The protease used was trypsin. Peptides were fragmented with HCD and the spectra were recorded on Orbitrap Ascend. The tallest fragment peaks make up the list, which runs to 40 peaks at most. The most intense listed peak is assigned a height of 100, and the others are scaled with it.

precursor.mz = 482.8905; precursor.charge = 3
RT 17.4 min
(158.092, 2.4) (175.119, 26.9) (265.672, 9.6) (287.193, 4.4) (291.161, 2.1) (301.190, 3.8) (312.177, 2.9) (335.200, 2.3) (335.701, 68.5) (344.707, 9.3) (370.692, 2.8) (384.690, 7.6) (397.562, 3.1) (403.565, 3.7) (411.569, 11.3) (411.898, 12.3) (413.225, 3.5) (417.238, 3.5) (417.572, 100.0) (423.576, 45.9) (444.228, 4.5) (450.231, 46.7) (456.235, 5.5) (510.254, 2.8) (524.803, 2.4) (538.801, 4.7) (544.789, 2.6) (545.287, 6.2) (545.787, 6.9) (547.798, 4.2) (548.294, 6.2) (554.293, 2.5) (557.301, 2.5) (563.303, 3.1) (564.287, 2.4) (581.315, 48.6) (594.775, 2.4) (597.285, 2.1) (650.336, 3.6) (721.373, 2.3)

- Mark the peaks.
  y1 175.119; y2 312.177; y3 413.225; y5 581.315; y5++ 291.161; y1-NH3 158.092; y5-H2O 563.303; y5-NH3 564.287; y6-H3PO4 650.336; y7-H3PO4 721.373; b2-H3PO4++ 265.672; b3-H3PO4++ 301.190; b4-H3PO4++ 384.690; parent-H3PO4+++ 450.231

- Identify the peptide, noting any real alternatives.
  [TMTpro]-S[Phospho]RAS[Phospho]PATHR
Estimated probability: 0.99

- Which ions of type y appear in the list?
  y1, y2, y3 and y5.

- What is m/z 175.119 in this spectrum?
  m/z 175.119 corresponds to y1, i.e. the last residue (R), charge 1+.